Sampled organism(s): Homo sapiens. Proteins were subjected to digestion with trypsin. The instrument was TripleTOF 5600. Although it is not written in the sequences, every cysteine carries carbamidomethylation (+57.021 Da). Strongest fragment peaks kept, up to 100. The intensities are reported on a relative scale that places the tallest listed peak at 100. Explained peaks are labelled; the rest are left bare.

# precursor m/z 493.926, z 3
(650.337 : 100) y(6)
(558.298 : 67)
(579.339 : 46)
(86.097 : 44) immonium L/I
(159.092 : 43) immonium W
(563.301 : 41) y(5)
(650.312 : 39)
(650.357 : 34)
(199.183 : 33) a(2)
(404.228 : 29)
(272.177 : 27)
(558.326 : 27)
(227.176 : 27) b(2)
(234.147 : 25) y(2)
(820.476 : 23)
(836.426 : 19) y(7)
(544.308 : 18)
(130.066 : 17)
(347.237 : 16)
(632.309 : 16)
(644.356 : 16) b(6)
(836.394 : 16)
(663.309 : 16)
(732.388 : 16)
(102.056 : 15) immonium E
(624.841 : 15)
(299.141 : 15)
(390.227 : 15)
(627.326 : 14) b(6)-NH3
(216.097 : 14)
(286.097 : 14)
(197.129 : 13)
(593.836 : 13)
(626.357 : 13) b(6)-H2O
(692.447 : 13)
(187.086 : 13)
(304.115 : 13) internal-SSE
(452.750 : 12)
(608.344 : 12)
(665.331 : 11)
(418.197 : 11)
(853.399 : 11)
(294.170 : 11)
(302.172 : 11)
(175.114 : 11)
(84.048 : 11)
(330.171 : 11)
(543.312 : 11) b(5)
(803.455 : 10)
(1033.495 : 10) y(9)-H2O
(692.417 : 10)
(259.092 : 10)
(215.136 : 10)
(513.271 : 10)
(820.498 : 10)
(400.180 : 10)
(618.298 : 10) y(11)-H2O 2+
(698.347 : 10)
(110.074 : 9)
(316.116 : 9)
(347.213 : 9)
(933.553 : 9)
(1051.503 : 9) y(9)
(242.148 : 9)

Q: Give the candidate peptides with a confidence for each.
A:
1. ILTTNTWSSELSK - 99%